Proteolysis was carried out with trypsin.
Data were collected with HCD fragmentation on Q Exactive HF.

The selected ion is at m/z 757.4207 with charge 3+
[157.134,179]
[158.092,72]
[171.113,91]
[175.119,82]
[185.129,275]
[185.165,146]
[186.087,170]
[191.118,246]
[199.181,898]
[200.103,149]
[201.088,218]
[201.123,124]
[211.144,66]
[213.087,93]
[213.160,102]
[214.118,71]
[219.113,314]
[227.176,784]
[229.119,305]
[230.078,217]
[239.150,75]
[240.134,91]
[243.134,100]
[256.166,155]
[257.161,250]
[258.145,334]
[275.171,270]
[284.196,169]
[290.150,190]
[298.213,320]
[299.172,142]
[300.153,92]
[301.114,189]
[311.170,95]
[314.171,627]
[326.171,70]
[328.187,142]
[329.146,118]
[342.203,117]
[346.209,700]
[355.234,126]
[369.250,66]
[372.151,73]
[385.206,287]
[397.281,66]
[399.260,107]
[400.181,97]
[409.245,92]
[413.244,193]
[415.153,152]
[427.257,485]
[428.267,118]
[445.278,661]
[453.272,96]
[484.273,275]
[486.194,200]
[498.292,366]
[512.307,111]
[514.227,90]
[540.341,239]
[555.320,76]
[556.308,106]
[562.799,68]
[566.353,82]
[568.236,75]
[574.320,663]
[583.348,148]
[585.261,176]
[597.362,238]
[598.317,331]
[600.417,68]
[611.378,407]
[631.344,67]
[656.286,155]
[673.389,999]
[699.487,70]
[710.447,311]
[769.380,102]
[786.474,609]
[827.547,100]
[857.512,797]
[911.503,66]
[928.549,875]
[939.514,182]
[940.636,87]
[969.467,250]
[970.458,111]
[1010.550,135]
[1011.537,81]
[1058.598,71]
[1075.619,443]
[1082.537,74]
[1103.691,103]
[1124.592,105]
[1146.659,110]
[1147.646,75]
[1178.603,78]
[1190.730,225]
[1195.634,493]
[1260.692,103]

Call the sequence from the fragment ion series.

The precursor, m/z 757.4207 with charge state 3+, has neutral mass 2269.240 Da.

y ladder from the C-terminus, baseline water + proton = 19.018:
y2 275.171: +256.153 = perhaps K + Q (order unknown)
y3 346.209: +71.038 = A
y4 445.278: +99.069 = V
y5 574.320: +129.042 = E
y6 673.389: +99.069 = V
y7 786.474: +113.085 = L/I
y8 857.512: +71.038 = A
y9 928.549: +71.037 = A
y10 1075.619: +147.070 = F
y11 1146.659: +71.040 = A
y12 1260.692: +114.033 = N
Step from the final y ion to the whole peptide (MH+): 1009.56 = a stretch of undetermined residues

b fragments, read from the N-terminus, starting with one proton (1.007):
b2 227.176: +226.169 = possibly L/I + L/I
b3 298.213: +71.037 = A
b4 427.257: +129.044 = E
b5 540.341: +113.084 = L/I
b6 611.378: +71.037 = A
b7 710.447: +99.069 = V
b9 939.514: +229.067 = perhaps D + N (order unknown)
b10 1010.550: +71.036 = A
b11 1124.592: +114.042 = N
b12 1195.634: +71.042 = A

These singly charged ions give only part of the sequence: [226.169 Da]AELAV[229.067 Da]ANAFAALVEVA[256.153 Da]. L stands for leucine or isoleucine, which have the same mass.

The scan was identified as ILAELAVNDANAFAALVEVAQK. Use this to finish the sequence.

The gap of 226.169 is IL, calculated 226.168.
The gap of 229.067 is ND, calculated 229.070.
The gap of 256.153 is QK, calculated 256.154.
Total: 2269.232 Da calculated, 2269.240 Da from the precursor.

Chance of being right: 0.99
Explained peaks:
157.13,internal LA-CO
158.09,internal AN-CO
171.11,internal AV
185.13,internal LA
185.17,internal LV-CO
186.09,internal AN
191.12,internal AF-CO
199.18,a2
200.10,internal AQ
201.09,internal AE
201.12,internal VE-CO
213.16,internal LV
214.12,internal VN
219.11,internal AF
227.18,b2
229.12,internal VE
230.08,internal ND
243.13,internal EL
256.17,internal AAL
257.16,y2-H2O
258.15,y2-NH3
275.17,y2
284.20,internal LAV
290.15,internal AFA
298.21,b3
299.17,internal VAQ
300.15,internal EVA
301.11,internal NDA
314.17,internal LAE
328.19,internal VEV
329.15,internal VND
342.20,internal LVE
346.21,y3
355.23,internal AALV
372.15,internal DANA
385.21,internal AELA
399.26,a4
400.18,internal AVND
409.25,b4-H2O
427.26,b4
445.28,y4
540.34,b5
556.31,y5-H2O
574.32,y5
611.38,b6
673.39,y6
710.45,b7
786.47,y7
857.51,y8
928.55,y9
939.51,b9
1010.55,b10
1058.60,y10-NH3
1075.62,y10
1124.59,b11
1146.66,y11
1178.60,b12-NH3
1195.63,b12
1260.69,y12